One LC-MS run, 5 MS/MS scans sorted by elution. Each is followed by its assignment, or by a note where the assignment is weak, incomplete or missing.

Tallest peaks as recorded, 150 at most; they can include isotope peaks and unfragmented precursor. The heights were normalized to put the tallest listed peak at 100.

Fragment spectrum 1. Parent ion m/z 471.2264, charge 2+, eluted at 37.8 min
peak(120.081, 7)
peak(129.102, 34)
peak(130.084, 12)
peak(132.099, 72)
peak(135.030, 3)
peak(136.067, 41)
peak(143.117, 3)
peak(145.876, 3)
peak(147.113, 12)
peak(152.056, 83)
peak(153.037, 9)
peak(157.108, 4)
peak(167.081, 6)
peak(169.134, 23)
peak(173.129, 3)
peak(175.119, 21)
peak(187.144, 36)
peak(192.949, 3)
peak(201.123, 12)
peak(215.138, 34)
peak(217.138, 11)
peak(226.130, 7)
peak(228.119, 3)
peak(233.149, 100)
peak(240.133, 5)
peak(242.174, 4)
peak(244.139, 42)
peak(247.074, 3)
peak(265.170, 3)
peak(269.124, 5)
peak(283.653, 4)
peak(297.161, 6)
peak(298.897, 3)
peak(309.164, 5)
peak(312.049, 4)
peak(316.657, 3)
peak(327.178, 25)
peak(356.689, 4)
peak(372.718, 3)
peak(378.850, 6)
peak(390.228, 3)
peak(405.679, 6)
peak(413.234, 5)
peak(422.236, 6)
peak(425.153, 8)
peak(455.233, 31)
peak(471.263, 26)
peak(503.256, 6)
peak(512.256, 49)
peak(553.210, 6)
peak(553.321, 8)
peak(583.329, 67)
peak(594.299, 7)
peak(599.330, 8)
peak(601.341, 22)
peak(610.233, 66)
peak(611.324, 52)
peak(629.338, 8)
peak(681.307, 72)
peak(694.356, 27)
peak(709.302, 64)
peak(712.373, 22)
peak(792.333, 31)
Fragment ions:
y2 233.149
b3 425.153
b4 553.210
b5 610.233
b6 709.302
b7 2+ 405.679
y2-H2O 215.138
b2-H3PO4 226.130
b3-H3PO4 327.178
b4-H3PO4 455.233
b4-H3PO4 2+ 228.119
b5-H3PO4 512.256
b6-H3PO4 611.324
b7-H3PO4 712.373
b7-H2O 792.333
b7-H3PO4 2+ 356.689
a6 681.307
precursor-H3PO4 2+ 422.236
internal-VT-CO 173.129
internal-VT 201.123
Suggested sequence: RS(ph)TQGVTL, low, 50%; or RST(ph)QGVTL, low, 45%
The doubt is over which residue is modified.

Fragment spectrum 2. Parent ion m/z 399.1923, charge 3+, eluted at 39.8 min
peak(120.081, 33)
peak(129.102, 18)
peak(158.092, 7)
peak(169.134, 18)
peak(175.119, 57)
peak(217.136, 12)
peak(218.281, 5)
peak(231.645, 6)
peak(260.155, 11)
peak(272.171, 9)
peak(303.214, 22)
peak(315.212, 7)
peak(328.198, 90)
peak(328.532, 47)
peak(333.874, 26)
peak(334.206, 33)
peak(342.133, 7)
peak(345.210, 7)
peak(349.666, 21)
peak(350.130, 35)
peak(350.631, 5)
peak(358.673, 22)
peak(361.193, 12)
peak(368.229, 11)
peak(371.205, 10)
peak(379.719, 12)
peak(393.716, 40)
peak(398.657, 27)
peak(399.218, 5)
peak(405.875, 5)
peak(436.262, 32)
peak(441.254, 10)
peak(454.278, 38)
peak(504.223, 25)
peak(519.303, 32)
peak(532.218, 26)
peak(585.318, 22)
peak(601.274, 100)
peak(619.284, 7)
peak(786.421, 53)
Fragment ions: nothing assigned
Suggested sequence: unidentified

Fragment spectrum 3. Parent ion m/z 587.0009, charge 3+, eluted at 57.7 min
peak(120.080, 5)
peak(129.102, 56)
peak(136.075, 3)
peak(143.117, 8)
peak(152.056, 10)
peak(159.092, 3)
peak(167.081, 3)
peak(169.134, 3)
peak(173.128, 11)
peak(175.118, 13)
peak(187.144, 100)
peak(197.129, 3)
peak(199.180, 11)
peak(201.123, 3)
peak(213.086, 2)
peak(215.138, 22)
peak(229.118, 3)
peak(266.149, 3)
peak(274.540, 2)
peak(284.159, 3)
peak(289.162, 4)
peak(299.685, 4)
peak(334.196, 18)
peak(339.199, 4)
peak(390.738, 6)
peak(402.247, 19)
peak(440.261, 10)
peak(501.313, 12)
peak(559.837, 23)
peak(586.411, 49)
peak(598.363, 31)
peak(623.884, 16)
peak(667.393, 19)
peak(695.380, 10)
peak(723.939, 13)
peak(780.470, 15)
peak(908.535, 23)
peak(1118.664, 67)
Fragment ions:
y1 175.118
y2 289.162
y3 402.247
y4 501.313
y5 598.363
y5 2+ 299.685
b2 215.138
y6-H3PO4 667.393
y6-H3PO4 2+ 334.196
y7-H3PO4 780.470
y7-H3PO4 2+ 390.738
y9-H3PO4 908.535
y11-H3PO4 1118.664
y11-H3PO4 2+ 559.837
y12-H3PO4 2+ 623.884
y14-H3PO4 2+ 723.939
b2-H2O 197.129
b3-H2O 284.159
a2 187.144
internal-LS-CO 173.128
internal-LS 201.123
internal-PLGA 339.199
Suggested sequence: TLSIKPLGAIS(ph)PVLNR, high, 95%

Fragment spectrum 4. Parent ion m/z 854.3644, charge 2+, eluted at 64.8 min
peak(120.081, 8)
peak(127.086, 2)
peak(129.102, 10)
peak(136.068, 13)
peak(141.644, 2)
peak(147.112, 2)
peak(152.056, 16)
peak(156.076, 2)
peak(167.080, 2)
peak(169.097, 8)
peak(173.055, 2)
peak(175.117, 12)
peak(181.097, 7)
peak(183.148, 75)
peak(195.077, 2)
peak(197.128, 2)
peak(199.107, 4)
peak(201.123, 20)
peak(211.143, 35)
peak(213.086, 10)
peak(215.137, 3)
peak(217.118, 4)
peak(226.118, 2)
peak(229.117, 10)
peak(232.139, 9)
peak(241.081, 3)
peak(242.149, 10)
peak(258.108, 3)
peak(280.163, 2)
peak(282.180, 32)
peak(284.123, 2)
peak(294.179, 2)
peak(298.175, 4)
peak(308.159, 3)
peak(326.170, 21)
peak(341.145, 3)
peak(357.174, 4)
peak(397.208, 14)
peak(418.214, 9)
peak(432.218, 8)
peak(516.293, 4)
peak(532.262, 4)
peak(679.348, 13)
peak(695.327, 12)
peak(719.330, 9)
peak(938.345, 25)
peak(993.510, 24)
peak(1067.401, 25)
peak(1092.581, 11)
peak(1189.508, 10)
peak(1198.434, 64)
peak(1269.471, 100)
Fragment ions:
y1 175.117
y2 232.139
y3 418.214
y4 532.262
y5 695.327
y6 938.345
y7 1067.401
y8 1198.434
y9 1269.471
b2 229.117
b3 326.170
b3-H2O 308.159
a2 201.123
a3 298.175
internal-PI-CO 183.148
internal-PI 211.143
internal-DP 213.086
internal-PIA 282.180
internal-DPIA 397.208
Suggested sequence: IDPIAMEY(ph)YNWGR, high, 95%

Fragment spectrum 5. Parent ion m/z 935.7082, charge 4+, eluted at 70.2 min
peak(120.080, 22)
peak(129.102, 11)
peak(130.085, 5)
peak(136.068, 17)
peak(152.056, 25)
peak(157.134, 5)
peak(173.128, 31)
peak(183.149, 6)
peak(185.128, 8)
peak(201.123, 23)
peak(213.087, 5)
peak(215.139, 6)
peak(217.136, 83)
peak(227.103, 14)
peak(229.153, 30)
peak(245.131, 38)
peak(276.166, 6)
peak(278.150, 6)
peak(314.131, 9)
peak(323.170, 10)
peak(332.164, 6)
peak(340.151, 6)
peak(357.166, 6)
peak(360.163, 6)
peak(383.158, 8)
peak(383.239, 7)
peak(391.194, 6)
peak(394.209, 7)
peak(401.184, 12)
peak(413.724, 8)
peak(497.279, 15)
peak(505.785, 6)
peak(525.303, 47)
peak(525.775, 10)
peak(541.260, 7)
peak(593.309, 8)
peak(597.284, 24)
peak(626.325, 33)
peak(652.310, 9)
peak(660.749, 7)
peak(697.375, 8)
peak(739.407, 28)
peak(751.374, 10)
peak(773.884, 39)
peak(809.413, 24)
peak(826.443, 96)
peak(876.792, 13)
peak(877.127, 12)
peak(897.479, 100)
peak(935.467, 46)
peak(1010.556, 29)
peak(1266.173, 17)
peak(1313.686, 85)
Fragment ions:
y3 383.239
y4 497.279
y5 626.325
y6 739.407
y7 826.443
y7 2+ 413.724
y8 897.479
y9 1010.556
y9 2+ 505.785
b2 245.131
b3 332.164
y1-H2O 129.102
y1-NH3 130.085
y2-NH3 229.153
y7-NH3 809.413
b4-H3PO4 401.184
a2 217.136
internal-AL-CO 157.134
internal-LS-CO 173.128
internal-AL 185.128
internal-LS 201.123
internal-LT 215.139
internal-PE 227.103
Suggested sequence: MLSS(ph)PESSLTPPLSTNLHLESELDALASLENHVK, very low, 35%; or MLSSPESSLT(ph)PPLSTNLHLESELDALASLENHVK, very low, 25%; or MLSSPESS(ph)LTPPLSTNLHLESELDALASLENHVK, very low, 10%; or MLSSPES(ph)SLTPPLSTNLHLESELDALASLENHVK, very low, 10%
The doubt is over which residue is modified.

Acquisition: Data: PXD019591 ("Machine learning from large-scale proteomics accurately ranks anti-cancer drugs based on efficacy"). The sample is from Homo sapiens. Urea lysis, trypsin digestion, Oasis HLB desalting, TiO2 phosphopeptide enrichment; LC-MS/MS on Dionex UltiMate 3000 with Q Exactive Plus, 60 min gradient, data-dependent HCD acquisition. The sample: material: cancer cell line. The digesting enzyme was trypsin. Note that the instrument was Q Exactive Plus.